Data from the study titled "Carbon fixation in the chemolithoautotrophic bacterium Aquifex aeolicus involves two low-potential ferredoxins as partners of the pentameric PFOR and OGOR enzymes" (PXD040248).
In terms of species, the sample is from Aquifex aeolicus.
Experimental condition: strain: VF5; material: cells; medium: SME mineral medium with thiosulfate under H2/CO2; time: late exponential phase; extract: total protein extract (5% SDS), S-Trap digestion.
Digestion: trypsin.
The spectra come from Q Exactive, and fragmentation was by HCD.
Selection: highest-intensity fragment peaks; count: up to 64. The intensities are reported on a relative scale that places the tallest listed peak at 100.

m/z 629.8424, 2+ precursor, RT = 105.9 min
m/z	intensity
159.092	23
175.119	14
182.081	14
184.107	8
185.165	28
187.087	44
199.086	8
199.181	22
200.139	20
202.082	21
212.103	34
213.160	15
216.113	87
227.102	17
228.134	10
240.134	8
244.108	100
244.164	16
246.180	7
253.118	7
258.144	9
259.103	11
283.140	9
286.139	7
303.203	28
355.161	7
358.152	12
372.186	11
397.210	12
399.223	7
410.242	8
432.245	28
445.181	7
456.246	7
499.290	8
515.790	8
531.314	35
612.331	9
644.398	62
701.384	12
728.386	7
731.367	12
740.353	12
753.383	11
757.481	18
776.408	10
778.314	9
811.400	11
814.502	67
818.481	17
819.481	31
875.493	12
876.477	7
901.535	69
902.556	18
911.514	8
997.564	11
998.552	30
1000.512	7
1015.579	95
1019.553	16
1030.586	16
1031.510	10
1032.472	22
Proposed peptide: GWNSGIIVEGVK, probability 0.99
Modifications: none; Intensity explained: 61%; Protein: CRISPR-associated protein Cmr3 (aq_386, O66707); Taxon: Aquifex aeolicus
Fragment ions:
159.092	23	W immonium
175.119	14	?
182.081	14	?
184.107	8	?
185.165	28	internal IV-CO
187.087	44	?
199.086	8	?
199.181	22	?
200.139	20	?
202.082	21	internal NS
212.103	34	?
213.160	15	internal IV
216.113	87	a2
227.102	17	?
228.134	10	?
240.134	8	internal SGI-H2O
244.108	100	b2
244.164	16	?
246.180	7	y2
253.118	7	?
258.144	9	internal SGI
259.103	11	internal NSG
283.140	9	?
286.139	7	internal VEG
303.203	28	y3
355.161	7	?
358.152	12	b3
372.186	11	internal NSGI
397.210	12	?
399.223	7	internal IVEG
410.242	8	?
432.245	28	y4
445.181	7	b4
456.246	7	?
499.290	8	y10-H2O++
515.790	8	?
531.314	35	y5
612.331	9	?
644.398	62	y6
701.384	12	?
728.386	7	?
731.367	12	?
740.353	12	?
753.383	11	?
757.481	18	y7
776.408	10	?
778.314	9	?
811.400	11	?
814.502	67	y8
818.481	17	?
819.481	31	?
875.493	12	?
876.477	7	?
901.535	69	y9
902.556	18	?
911.514	8	?
997.564	11	y10-H2O
998.552	30	y10-NH3
1000.512	7	?
1015.579	95	y10
1019.553	16	?
1030.586	16	?
1031.510	10	?
1032.472	22	?